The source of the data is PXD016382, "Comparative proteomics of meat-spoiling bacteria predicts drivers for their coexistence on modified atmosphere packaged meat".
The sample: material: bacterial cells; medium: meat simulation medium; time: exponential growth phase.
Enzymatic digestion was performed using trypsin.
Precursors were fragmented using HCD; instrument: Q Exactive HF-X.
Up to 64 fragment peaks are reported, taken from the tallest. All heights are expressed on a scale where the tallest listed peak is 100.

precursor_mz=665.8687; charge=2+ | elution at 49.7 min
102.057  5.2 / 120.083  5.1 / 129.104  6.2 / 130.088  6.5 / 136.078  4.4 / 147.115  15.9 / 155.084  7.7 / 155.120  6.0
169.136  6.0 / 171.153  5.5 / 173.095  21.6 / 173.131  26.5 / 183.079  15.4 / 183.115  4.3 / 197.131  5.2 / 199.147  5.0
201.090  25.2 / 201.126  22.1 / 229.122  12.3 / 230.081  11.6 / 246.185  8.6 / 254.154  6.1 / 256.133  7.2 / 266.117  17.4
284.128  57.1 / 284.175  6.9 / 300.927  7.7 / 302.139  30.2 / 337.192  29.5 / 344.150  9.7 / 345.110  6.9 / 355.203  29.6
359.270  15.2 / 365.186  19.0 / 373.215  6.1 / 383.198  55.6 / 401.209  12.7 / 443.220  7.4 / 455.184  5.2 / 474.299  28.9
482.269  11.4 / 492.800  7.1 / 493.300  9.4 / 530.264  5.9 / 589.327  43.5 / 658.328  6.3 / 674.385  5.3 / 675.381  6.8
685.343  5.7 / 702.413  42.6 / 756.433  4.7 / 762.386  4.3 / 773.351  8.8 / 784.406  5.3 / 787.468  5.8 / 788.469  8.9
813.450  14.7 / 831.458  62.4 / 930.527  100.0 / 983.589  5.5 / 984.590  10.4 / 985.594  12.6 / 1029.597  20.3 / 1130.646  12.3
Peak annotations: 147.115 = y1 +K, 246.185 = y2 +V, 359.270 = y3 +L, 474.299 = y4 +D, 589.327 = y5 +N[+0.9840], 702.413 = y6 +L, 831.458 = y7 +E, 930.527 = y8 +V, 1029.597 = y9 +V, 1130.646 = y10 +T, 201.090 = b2 +EA, 302.139 = b3 +T, 401.209 = b4 +V, 129.104 = y1-H2O, 130.088 = y1-NH3, 813.450 = y7-H2O, 183.079 = b2-H2O, 284.128 = b3-H2O, 383.198 = b4-H2O, 482.269 = b5-H2O, 102.057 = a1, 173.095 = a2, 373.215 = a4, 171.153 = internal-VV-CO, 173.131 = internal-TV-CO, 183.115 = internal-TV-H2O, 199.147 = internal-VV, 201.126 = internal-TV, 229.122 = internal-VE, 344.150 = internal-LN[+0.9840]D, 443.220 = internal-N[+0.9840]DLV
Suggested sequence: EATVVELN[+0.9840]DLVK
Reliability: 0.99
Modifications: deamidation on N8
Chemical formula: C58H99N13O22
Precursor error: +15.1 ppm
Explained intensity: 71%
Protein: Large ribosomal subunit protein bL12 (rplL, A0A1D2L462)
Protein positions: 14-25
Protein's organism: Brochothrix thermosphacta
Neutral mass: 1329.723 Da